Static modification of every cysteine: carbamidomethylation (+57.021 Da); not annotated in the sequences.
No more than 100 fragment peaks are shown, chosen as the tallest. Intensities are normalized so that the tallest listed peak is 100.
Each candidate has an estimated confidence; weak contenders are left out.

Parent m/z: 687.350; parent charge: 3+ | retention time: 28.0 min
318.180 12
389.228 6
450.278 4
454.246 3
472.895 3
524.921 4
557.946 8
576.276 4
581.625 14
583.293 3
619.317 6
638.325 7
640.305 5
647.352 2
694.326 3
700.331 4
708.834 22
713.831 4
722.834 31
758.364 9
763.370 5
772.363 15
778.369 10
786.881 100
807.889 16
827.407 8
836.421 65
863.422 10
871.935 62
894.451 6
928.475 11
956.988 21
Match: FGLAVGVHNEEGRDEFRK
ID confidence: 0.99
Chemical formula: C90H138N28O28; Explained intensity: 78%; Bonds covered: 11 of 17; Measured neutral mass: 2059.028 Da
Ions assigned:
318.180 b3
450.278 y3
454.246 y7²⁺
581.625 y15³⁺
583.293 y9²⁺
619.317 y16³⁺
638.325 y17³⁺
640.305 y10²⁺
700.331 y11-NH3²⁺
708.834 y11²⁺
758.364 y12²⁺
778.369 y13-NH3²⁺
786.881 y13²⁺
827.407 y14-H2O²⁺
836.421 y14²⁺
863.422 y15-NH3²⁺
871.935 y15²⁺
928.475 y16²⁺
956.988 y17²⁺

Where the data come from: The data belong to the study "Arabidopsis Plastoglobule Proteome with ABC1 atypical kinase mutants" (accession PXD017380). Species: Arabidopsis thaliana. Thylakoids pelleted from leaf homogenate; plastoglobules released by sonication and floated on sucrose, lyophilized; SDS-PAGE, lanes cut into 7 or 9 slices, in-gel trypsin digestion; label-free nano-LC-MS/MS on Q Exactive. Recorded for this sample: strain: Col-0; time: 2.5 weeks growth; medium: soil, 16 hour photoperiod. Protease for the digest: trypsin. The mass spectrometer used for acquisition was Q Exactive.